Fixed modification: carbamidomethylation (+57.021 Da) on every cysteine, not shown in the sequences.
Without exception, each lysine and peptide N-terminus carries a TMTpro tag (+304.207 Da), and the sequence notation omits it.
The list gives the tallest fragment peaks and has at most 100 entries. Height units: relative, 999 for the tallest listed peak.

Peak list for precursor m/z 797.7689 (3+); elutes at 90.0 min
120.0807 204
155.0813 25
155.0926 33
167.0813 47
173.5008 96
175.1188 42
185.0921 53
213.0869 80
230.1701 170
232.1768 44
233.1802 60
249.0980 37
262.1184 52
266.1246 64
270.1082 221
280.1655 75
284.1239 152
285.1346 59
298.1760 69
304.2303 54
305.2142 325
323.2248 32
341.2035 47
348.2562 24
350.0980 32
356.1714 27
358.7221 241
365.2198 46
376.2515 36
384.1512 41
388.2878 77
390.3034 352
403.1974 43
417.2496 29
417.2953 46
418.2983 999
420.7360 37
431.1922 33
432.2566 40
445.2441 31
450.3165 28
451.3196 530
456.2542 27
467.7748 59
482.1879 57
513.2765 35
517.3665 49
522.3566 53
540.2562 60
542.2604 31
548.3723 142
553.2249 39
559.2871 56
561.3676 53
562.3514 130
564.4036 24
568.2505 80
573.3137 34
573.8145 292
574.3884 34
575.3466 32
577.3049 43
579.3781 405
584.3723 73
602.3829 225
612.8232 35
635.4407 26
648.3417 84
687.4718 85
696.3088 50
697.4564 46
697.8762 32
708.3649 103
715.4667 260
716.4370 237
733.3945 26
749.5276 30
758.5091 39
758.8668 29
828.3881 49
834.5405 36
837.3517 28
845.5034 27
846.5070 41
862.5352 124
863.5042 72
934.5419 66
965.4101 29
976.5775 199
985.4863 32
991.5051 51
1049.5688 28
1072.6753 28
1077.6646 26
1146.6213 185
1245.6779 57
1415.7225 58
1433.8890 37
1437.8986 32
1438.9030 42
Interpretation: LPSLFNPGDPDAFHQK
How sure: 0.99
Molecular formula: C98[13C]14H169N23[15N]4O30
Explained intensity: 75%
Bond coverage: 12 of 15
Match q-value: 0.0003
Organism: Rattus norvegicus
Measured neutral mass: 2390.285 Da
Order not fixed by the main ion series: P2-S3, P7-D9
Peak assignments:
m/z 120.0807: imm. F
m/z 155.0813: PG internal
m/z 167.0813: PS-H2O internal
m/z 185.0921: PS internal
m/z 213.0869: DP internal
m/z 262.1184: FN internal
m/z 266.1246: HQ internal
m/z 270.1082: PGD internal
m/z 280.1655: PSL-H2O internal
m/z 284.1239: PDA internal
m/z 285.1346: FH internal
m/z 298.1760: PSL internal
m/z 305.2142: intact tag
m/z 356.1714: AFH internal
m/z 358.7221: y(3)++
m/z 384.1512: NPGD internal
m/z 390.3034: a(1)+
m/z 418.2983: b(1)+
m/z 431.1922: PDAF internal
m/z 432.2566: y(4)++
m/z 445.2441: PSLF internal
m/z 451.3196: y(1)+
m/z 467.7748: y(5)++
m/z 482.1879: PGDPD internal
m/z 553.2249: PGDPDA internal
m/z 559.2871: PSLFN internal
m/z 561.3676: y(2)-H2O+
m/z 562.3514: y(2)-NH3+
m/z 568.2505: PDAFH internal
m/z 573.8145: y(7)++
m/z 574.3884: a(3)+
m/z 579.3781: y(2)+
m/z 584.3723: b(3)-H2O+
m/z 602.3829: b(3)+
m/z 687.4718: a(4)+
m/z 696.3088: PDAFHQ internal
m/z 697.4564: b(4)-H2O+
m/z 708.3649: y(10)++
m/z 715.4667: b(4)+
m/z 716.4370: y(3)+
m/z 834.5405: a(5)+
m/z 862.5352: b(5)+
m/z 863.5042: y(4)+
m/z 934.5419: y(5)+
m/z 976.5775: b(6)+
m/z 1049.5688: y(6)+
m/z 1146.6213: y(7)+
m/z 1245.6779: b(9)+
m/z 1415.7225: y(10)+

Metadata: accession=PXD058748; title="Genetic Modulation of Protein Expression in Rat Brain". Origin (species): Rattus norvegicus. The sample: material: whole brain. Proteins were digested with trypsin. MS2 spectra: HCD, acquired on Orbitrap Fusion.